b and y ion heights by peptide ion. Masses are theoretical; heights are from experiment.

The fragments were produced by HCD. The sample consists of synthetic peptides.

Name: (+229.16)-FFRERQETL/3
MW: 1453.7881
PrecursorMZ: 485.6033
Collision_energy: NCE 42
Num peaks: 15
132.102 587 y1
233.150 254 y2
340.708 396 b3^2+
377.239 999 b1
405.229 301 b4^2+
466.251 111 y7^2+
483.280 872 b5^2+
524.307 460 b2
539.786 222 y8^2+
547.309 127 b6^2+
611.830 48 b7^2+
646.352 111 y5
775.394 95 y6
809.451 111 b4
931.496 63 y7

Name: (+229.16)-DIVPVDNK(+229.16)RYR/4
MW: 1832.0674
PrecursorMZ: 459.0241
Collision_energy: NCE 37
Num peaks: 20
175.119 150 y1
322.533 410 y5^3+
338.182 50 y2
345.197 669 b1
360.875 10 y6^3+
426.249 230 y8^3+
458.281 999 b2
459.272 719 y9^3+
483.296 190 y5^2+
499.305 30 b9^3+
540.809 100 y6^2+
553.659 50 b10^3+
557.350 549 b3
590.343 100 y7^2+
638.870 689 y8^2+
654.402 10 b4
688.404 80 y9^2+
744.946 40 y10^2+
753.471 10 b5
868.498 80 b6

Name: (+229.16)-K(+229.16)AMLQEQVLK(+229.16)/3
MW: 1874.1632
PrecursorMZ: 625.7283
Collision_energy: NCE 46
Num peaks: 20
294.218 350 b1^2+
294.718 70 y3^2+
329.736 639 b2^2+
376.276 999 y1
395.257 799 b3^2+
451.799 370 b4^2+
487.298 380 y6^2+
489.360 729 y2
515.828 500 b5^2+
580.349 320 b6^2+
587.428 310 b1
588.428 330 y3
644.378 220 b7^2+
644.878 70 y9^2+
658.465 260 b2
716.487 110 y4
789.506 280 b3
845.529 60 y5
902.590 120 b4
1159.691 90 b6

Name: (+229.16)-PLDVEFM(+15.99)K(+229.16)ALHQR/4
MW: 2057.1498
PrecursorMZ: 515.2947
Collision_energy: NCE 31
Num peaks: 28
175.119 130 y1
220.622 60 y3^2+
277.164 20 y4^2+
303.178 70 y2
312.682 30 y5^2+
376.888 40 y7^3+
425.911 180 y8^3+
440.236 280 y3
440.307 120 b2
468.926 60 y9^3+
491.311 340 y6^2+
501.948 70 y10^3+
540.291 10 y11^3+
553.320 150 y4
555.334 999 b3
564.829 300 y7^2+
624.358 160 y5
628.687 10 b12^3+
638.363 549 y8^2+
654.402 480 b4
702.885 250 y9^2+
717.907 40 b8^2+
752.419 30 y10^2+
753.426 70 b9^2+
783.445 490 b5
809.968 30 b10^2+
866.474 10 y12^2+
930.513 80 b6

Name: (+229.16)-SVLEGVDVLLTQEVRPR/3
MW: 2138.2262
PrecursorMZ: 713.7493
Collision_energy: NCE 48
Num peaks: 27
175.119 260 y1
264.174 120 y4^2+
272.172 410 y2
317.202 579 b1
392.725 30 y6^2+
416.271 889 b2
428.273 40 y3
443.249 60 y7^2+
499.791 20 y8^2+
527.341 100 y4
529.355 759 b3
556.333 30 y9^2+
605.867 60 y10^2+
656.384 60 y5
658.397 589 b4
715.419 799 b5
741.425 10 y13^2+
784.442 40 y6
814.487 140 b6
885.490 100 y7
929.514 999 b7
998.574 70 y8
1028.583 90 b8
1111.658 30 y9
1141.667 20 b9
1210.727 10 y10
1325.754 10 y11

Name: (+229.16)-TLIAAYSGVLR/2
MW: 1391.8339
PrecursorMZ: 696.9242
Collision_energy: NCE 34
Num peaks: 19
175.119 949 y1
288.203 70 y2
331.218 939 b1
387.271 30 y3
444.302 999 b2
475.277 40 y9^2+
531.325 120 y5
557.386 799 b3
628.423 509 b4
694.388 230 y6
699.460 759 b5
765.425 350 y7
836.462 869 y8
862.524 230 b6
949.547 699 y9
1006.577 360 b8
1062.631 509 y10
1105.646 330 b9
1218.729 180 b10

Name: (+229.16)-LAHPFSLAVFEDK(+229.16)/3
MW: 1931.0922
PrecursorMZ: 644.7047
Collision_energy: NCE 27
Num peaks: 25
276.179 10 b3^2+
324.705 20 b4^2+
376.276 100 y1
398.239 130 b5^2+
414.291 10 b2
433.745 10 y5^2+
441.755 170 b6^2+
491.303 170 y2
498.297 220 b7^2+
533.816 999 b8^2+
551.350 190 b3
583.350 509 b9^2+
620.345 270 y3
656.884 110 b10^2+
691.382 60 y10^2+
721.406 90 b11^2+
767.414 559 y4
778.919 30 b12^2+
795.471 10 b5
866.482 250 y5
937.519 130 y6
1050.603 30 y7
1066.625 30 b8
1137.635 50 y8
1165.693 20 b9

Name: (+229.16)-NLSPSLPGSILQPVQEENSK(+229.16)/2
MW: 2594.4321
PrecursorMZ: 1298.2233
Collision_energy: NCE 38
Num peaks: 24
344.213 649 b1
376.276 280 y1
457.297 639 b2
463.308 190 y2
544.329 999 b3
577.351 230 y3
641.382 30 b4
706.393 210 y4
728.414 579 b5
835.436 200 y5
841.498 509 b6
938.551 10 b7
963.494 190 y6
995.572 50 b8
1062.563 40 y7
1082.604 110 b9
1159.616 689 y8
1195.688 60 b10
1287.674 70 y9
1308.772 60 b11
1400.758 70 y10
1436.831 70 b12
1513.842 20 y11
1754.949 70 y14

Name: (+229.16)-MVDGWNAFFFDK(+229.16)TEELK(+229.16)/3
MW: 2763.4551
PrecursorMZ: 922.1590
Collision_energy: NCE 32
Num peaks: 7
361.211 222 b1
376.276 222 y1
460.279 111 b2
489.360 111 y2
575.306 666 b3
603.379 999 y6^2+
1095.585 333 y14^2+

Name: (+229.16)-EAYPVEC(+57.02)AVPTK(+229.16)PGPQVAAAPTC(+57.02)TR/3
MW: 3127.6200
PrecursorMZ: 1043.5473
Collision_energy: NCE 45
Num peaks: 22
175.119 140 y1
276.167 40 y2
359.213 759 b1
430.250 859 b2
436.197 20 y3
593.313 999 b3
634.298 150 y5
690.366 100 b4
705.335 90 y6
776.372 80 y7
789.434 210 b5
847.409 130 y8
918.477 190 b6
941.014 20 y16^2+
946.477 70 y9
1078.508 110 b7
1149.545 70 b8
1171.589 70 y11
1228.610 100 y12
1248.613 50 b9
1325.663 360 y13
1881.021 20 y16